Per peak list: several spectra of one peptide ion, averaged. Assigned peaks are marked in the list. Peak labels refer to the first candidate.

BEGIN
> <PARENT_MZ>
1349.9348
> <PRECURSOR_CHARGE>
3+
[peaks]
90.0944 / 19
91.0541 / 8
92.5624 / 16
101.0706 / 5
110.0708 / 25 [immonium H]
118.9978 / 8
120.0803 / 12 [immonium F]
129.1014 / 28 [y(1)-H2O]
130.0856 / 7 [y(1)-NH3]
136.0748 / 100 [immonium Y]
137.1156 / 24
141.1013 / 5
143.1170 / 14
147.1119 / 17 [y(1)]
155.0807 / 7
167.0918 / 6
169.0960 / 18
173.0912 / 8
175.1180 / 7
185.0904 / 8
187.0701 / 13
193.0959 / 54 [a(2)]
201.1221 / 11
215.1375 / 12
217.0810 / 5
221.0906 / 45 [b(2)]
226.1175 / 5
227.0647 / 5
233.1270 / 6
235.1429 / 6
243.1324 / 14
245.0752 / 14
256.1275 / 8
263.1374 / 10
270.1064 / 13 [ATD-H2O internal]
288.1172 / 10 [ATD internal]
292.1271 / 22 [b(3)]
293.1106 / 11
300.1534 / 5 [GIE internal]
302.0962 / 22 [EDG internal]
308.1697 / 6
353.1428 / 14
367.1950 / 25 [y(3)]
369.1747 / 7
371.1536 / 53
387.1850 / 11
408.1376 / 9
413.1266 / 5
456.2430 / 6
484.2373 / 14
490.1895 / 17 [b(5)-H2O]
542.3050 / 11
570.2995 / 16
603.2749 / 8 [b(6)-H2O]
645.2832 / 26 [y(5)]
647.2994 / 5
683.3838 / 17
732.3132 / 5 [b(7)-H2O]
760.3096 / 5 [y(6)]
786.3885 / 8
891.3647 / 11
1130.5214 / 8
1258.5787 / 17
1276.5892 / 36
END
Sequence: GYATDIEMIGIEDGIVEFHRN(deam)NETTSCKYDYDGYK (very low, 30%); alternatively GYATDIEMIGIEDGIVEFHRNN(deam)ETTSCKYDYDGYK (very low, 30%)
The doubt is over which residue is modified.

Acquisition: Source species: Escherichia coli. Precursor fragmentation: HCD.